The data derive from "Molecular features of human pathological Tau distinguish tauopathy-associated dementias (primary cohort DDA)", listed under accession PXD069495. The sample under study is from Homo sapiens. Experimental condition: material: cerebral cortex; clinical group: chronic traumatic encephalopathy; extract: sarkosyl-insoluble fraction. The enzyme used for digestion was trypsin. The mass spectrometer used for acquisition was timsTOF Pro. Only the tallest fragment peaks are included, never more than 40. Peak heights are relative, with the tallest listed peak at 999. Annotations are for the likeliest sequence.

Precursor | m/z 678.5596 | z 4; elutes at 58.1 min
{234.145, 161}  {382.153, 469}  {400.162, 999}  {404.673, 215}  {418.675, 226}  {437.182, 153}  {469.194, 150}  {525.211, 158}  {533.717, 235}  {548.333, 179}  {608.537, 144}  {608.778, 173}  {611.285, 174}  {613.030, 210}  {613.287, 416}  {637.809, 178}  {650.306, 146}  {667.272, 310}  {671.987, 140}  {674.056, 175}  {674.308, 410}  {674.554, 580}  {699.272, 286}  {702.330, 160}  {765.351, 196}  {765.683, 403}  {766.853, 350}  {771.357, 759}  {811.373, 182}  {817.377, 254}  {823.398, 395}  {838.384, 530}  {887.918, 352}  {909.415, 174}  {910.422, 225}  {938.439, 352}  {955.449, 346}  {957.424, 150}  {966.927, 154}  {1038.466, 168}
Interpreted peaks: y2 (234.15) | b3-H2O (382.15) | b3 (400.16) | b7(2+) (418.68) | b8(2+) (469.19) | b9(2+) (533.72) | y20(4+) (613.03) | y10(2+) (637.81) | int(PSDHTE) (667.27) | parent-H2O(4+) (674.06) | parent-NH3(4+) (674.31) | parent-NH3(4+) 13C (674.55) | b6 (699.27) | y11(2+) (702.33) | y12(2+) (766.85) | y19(3+) (771.36) | y13(2+) (823.40) | y14(2+) (887.92) | y15(2+) (938.44) | y8 (955.45)
Proposed peptide: DFHPSDHTELEEYRPEFSNFSK
Estimated confidence: high, 90%
Mods: none | Error: +5.8 ppm | Share of listed intensity explained: 62% | Bonds covered: 11 of 21 | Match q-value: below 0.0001 | Measured neutral mass: 2710.209 Da | Order not fixed by the main ion series: D1-F2, P4-D6, Y13-R14, P15-F20, S21-K22